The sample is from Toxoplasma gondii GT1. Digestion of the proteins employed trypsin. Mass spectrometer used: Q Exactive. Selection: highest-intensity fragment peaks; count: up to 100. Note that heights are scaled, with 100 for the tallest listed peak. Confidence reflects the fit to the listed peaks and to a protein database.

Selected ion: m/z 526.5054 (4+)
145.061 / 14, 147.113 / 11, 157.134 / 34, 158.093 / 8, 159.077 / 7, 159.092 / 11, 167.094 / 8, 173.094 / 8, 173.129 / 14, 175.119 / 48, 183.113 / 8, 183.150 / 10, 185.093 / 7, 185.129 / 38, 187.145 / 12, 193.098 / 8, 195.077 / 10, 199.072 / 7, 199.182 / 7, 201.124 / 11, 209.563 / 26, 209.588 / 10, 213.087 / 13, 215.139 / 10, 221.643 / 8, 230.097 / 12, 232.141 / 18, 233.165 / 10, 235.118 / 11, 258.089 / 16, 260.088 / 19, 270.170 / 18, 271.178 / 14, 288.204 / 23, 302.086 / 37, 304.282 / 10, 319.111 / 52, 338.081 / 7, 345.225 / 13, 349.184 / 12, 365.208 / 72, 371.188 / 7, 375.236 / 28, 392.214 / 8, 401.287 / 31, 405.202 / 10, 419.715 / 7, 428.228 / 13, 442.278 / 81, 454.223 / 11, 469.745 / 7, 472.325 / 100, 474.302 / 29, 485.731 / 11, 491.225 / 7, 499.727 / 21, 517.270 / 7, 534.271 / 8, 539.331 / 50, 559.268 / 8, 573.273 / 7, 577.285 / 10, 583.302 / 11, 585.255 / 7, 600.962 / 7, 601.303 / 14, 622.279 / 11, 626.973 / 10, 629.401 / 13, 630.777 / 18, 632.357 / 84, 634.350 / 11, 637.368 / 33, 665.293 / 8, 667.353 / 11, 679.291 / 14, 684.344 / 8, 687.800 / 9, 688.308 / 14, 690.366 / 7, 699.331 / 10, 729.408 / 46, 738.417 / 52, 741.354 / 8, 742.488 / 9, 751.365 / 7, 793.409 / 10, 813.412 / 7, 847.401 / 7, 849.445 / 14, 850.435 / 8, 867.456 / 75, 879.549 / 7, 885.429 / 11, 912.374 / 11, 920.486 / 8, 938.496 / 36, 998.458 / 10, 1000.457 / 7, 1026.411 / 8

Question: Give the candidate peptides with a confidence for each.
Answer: KGYPHTGPC(+57.02)FDNPC(+57.02)AILR
Certainty: firm, 99%
Not ruled out: none close

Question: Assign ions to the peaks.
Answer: 158.09 y1-NH3+ | 175.12 y1+ | 271.18 y2-NH3+ | 288.20 y2+ | 349.18 b3+ | 365.21 y6++ | 371.19 b7++ | 401.29 y3+ | 419.72 b8++ | 428.23 b4-H2O+ | 472.33 y4+ | 491.23 b13+++ | 499.73 b9++ | 583.30 b5+ | 630.78 b11++ | 632.36 y5+ | 679.29 b12-NH3++ | 684.34 b6+ | 687.80 b12++ | 688.31 b12++ 13C | 729.41 y6+ | 998.46 b9+
Likely interfering peptide: LAETYVSLR [z=2] - 185.13 b2+ | 375.24 y3+ | 474.30 y4+ | 637.37 y5+ | 738.42 y6+ | 867.46 y7+ | 938.50 y8+